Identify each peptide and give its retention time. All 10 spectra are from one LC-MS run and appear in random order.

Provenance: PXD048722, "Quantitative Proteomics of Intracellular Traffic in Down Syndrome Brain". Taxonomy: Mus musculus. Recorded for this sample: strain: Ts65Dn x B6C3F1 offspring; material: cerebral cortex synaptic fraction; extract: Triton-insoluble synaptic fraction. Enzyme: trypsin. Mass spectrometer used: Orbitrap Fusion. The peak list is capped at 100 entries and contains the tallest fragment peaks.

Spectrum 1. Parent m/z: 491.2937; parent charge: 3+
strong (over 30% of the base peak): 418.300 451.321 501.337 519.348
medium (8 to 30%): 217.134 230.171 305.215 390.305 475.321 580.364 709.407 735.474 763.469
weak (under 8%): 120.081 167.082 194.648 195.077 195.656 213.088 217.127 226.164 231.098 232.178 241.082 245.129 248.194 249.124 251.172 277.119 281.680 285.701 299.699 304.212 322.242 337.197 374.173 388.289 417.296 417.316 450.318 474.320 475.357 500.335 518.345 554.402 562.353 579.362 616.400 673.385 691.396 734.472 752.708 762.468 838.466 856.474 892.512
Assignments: 451.321: y1, 226.164: y1++, 580.364: y2, 709.407: y3, 856.474: y4, 418.300: b1, 519.348: b2, 616.400: b3, 763.469: b4, 892.512: b5, 562.353: y2-H2O, 281.680: y2-H2O++, 691.396: y3-H2O, 838.466: y4-H2O, 501.337: b2-H2O, 390.305: a1, 735.474: a4, 217.134: int. PF-CO, 245.129: int. PF, 249.124: int. FE-CO, 277.119: int. FE, 374.173: int. PFE, 120.081: immonium F, 305.215: tag ion
Call: [+304.2071]-ITPFEEK[+304.2071] - confident
Elution time: 126.0 minutes

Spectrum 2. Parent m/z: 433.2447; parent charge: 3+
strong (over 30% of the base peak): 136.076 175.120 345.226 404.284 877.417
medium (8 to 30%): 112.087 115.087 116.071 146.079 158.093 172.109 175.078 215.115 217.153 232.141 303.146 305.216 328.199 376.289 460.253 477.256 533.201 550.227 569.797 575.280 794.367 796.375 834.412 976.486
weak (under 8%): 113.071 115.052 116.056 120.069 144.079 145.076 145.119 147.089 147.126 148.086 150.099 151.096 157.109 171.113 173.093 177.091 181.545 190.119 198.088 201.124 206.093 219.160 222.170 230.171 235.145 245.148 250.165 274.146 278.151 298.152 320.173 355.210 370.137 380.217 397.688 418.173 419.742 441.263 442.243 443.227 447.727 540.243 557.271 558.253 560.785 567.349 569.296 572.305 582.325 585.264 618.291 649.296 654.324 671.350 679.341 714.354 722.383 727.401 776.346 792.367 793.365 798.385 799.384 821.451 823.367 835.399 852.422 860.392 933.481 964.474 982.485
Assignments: 175.120: y1, 232.141: y2, 345.226: y3, 460.253: y4, 575.280: y5, 447.727: y7++, 404.284: b1, 567.349: b2, 419.742: b4++, 477.256: b5++, 157.109: y1-H2O, 158.093: y1-NH3, 215.115: y2-NH3, 328.199: y3-NH3, 442.243: y4-H2O, 443.227: y4-NH3, 557.271: y5-H2O, 558.253: y5-NH3, 714.354: y6-NH3, 877.417: y7-NH3, 821.451: b4-NH3, 376.289: a1, 171.113: int. IG, 320.173: int. YR, 550.227: int. YRDD, 112.087: immonium R-NH3, 136.076: immonium Y, 305.216: tag ion
Call: [+304.2071]-VYRDDIGR - confident
Elution time: 49.3 minutes

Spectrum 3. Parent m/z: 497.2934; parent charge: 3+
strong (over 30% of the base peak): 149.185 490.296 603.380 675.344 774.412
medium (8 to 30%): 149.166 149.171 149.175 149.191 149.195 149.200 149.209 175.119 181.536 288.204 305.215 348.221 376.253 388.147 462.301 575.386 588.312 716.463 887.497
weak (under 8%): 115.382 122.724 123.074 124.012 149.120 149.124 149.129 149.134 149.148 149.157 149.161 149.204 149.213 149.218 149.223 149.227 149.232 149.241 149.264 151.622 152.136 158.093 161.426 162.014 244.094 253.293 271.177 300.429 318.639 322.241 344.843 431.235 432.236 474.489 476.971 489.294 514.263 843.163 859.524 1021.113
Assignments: 175.119: y1, 288.204: y2, 588.312: y5, 675.344: y6, 774.412: y7, 887.497: y8, 376.253: b1, 490.296: b2, 603.380: b3, 716.463: b4, 158.093: y1-NH3, 271.177: y2-NH3, 514.263: y4-NH3, 462.301: a2, 575.386: a3, 244.094: int. NE, 388.147: int. SGNE, 305.215: tag ion
Call: [+304.2071]-ANILVSGNEIR - confident
Elution time: 114.4 minutes

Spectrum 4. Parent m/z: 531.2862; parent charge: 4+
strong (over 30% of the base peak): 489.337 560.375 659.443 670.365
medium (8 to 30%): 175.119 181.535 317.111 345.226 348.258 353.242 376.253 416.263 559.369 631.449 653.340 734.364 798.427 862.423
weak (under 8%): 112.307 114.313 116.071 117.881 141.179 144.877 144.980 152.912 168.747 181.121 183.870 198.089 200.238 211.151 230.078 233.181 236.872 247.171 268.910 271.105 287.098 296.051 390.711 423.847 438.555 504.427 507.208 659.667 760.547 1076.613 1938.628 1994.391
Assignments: 175.119: y1, 345.226: y3, 416.263: y4, 734.364: y7, 862.423: y8, 376.253: b1, 489.337: b2, 560.375: b3, 659.443: b4, 670.365: y7-CH4SO, 798.427: y8-CH4SO, 348.258: a1, 631.449: a4, 230.078: int. GGD, 317.111: int. SGGD
Call: [+304.2071]-AIAVLTSGGDAQGM[+15.9949]NAAVR - confident
Elution time: 121.8 minutes

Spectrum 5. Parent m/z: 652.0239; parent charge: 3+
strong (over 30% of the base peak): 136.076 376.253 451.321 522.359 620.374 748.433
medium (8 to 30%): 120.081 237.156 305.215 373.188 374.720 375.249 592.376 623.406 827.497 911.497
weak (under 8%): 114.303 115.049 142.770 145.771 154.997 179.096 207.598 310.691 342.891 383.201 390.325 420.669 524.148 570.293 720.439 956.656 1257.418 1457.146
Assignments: 451.321: y1, 522.359: y2, 623.406: y3, 827.497: y5, 376.253: b1, 620.374: b3, 748.433: b4, 911.497: b5, 592.376: a3, 720.439: a4, 373.188: int. PFQ, 120.081: immonium F, 136.076: immonium Y, 305.215: tag ion
Call: [+304.2071]-APFQYSEGFTAK[+304.2071] - confident
Elution time: 141.0 minutes

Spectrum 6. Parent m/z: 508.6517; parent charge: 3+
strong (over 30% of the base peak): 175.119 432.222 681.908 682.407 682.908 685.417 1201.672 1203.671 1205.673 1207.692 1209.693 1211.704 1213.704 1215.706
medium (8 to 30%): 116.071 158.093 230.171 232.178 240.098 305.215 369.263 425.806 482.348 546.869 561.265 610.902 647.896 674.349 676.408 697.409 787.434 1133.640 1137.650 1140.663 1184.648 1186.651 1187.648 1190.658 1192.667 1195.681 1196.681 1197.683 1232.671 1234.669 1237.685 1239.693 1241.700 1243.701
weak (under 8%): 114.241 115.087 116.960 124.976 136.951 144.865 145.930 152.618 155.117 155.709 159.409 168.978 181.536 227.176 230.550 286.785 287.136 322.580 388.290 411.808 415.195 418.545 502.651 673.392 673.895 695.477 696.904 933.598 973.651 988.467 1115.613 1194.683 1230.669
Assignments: 175.119: y1, 432.222: y3, 561.265: y4, 674.349: y5, 787.434: y6, 369.263: b1++, 425.806: b2++, 482.348: b3++, 546.869: b4++, 610.902: b5++, 158.093: y1-NH3, 287.136: y2-NH3, 415.195: y3-NH3, 502.651: parent-H2O+++, 305.215: tag ion
Call: [+304.2071]-K[+304.2071]LLEQER - fairly confident
Elution time: 73.7 minutes

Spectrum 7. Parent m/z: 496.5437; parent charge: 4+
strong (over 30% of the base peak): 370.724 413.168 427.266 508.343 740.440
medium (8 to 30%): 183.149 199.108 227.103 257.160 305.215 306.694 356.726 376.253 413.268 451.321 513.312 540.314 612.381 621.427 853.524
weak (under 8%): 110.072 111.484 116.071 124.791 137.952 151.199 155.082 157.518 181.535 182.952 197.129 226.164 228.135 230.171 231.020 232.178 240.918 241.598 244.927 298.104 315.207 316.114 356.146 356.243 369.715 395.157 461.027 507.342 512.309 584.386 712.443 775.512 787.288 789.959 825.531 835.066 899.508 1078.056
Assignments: 451.321: y1, 226.164: y1++, 508.343: y2, 621.427: y3, 376.253: b1, 513.312: b2, 257.160: b2++, 612.381: b3, 306.694: b3++, 740.440: b4, 370.724: b4++, 853.524: b5, 427.266: b5++, 540.314: b7++, 584.386: a3, 712.443: a4, 825.531: a5, 155.082: int. GP, 199.108: int. PE-CO, 227.103: int. PE, 228.135: int. VQ, 298.104: int. EEG-H2O, 316.114: int. EEG, 356.146: int. PEE, 413.168: int. PEEG, 110.072: immonium H, 305.215: tag ion
Call: [+304.2071]-AHVQIPEEGPIGK[+304.2071] - confident
Elution time: 107.1 minutes

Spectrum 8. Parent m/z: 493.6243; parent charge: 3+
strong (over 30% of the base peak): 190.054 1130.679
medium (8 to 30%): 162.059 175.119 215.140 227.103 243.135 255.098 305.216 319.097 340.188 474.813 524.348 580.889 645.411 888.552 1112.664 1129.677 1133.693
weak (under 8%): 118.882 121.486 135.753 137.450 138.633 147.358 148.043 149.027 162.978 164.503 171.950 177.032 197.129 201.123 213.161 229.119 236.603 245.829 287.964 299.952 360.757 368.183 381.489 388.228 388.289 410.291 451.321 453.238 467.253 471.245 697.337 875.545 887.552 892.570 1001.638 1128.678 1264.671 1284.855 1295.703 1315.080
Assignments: 175.119: y1, 360.757: y3++, 410.291: y4++, 474.813: y5++, 524.348: y6++, 580.889: y7++, 645.411: y8++, 190.054: b1, 319.097: b2, 255.098: b2-CH4SO, 368.183: b3-CH4SO, 467.253: b4-CH4SO, 162.059: a1, 201.123: int. VE-CO, 213.161: int. LV, 215.140: int. EL-CO, 229.119: int. VE, 243.135: int. EL, 471.245: int. ELVE, 305.216: tag ion
Call: [+42.0106]-M[+15.9949]ELVEVLK[+304.2071]R - confident
Elution time: 158.9 minutes

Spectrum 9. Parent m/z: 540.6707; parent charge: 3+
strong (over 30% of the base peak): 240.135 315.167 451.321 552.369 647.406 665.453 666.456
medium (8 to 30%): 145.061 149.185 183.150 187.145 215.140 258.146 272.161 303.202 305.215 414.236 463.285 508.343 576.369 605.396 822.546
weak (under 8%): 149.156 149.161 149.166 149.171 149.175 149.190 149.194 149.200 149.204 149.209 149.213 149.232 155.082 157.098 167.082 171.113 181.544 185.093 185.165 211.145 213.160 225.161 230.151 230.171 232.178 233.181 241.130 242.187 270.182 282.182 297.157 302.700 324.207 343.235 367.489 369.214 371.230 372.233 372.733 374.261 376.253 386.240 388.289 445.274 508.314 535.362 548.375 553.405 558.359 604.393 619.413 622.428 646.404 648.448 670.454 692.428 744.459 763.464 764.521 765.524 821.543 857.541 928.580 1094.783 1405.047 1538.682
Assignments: 451.321: y1, 508.343: y2, 605.396: y3, 303.202: y3++, 692.428: y4, 763.464: y5, 376.253: b1, 463.285: b2, 576.369: b3, 647.406: b4, 744.459: b5, 857.541: b6, 928.580: b7, 445.274: b2-H2O, 558.359: b3-H2O, 548.375: a3, 619.413: a4, 272.161: int. SLA, 282.182: int. LAP, 369.214: int. SLAP, 305.215: tag ion
Call: [+304.2071]-ASLAPLASPGK[+304.2071] - confident
Elution time: 122.4 minutes

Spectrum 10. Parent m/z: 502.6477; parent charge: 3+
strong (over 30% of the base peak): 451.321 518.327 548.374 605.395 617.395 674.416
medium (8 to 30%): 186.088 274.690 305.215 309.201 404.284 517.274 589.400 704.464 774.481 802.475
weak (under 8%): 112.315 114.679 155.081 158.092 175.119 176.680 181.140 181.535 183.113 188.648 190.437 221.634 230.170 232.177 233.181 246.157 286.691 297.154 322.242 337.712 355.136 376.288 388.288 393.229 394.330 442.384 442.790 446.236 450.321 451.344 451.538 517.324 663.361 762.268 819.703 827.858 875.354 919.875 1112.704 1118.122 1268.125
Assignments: 451.321: y1, 548.374: y2, 274.690: y2++, 605.395: y3, 704.464: y4, 404.284: b1, 518.327: b2, 617.395: b3, 674.416: b4, 802.475: b5, 376.288: a1, 589.400: a3, 774.481: a5, 155.081: int. GP, 158.092: int. GQ-CO, 186.088: int. GQ, 305.215: tag ion
Call: [+304.2071]-VNVGQVGPK[+304.2071] - confident
Elution time: 95.0 minutes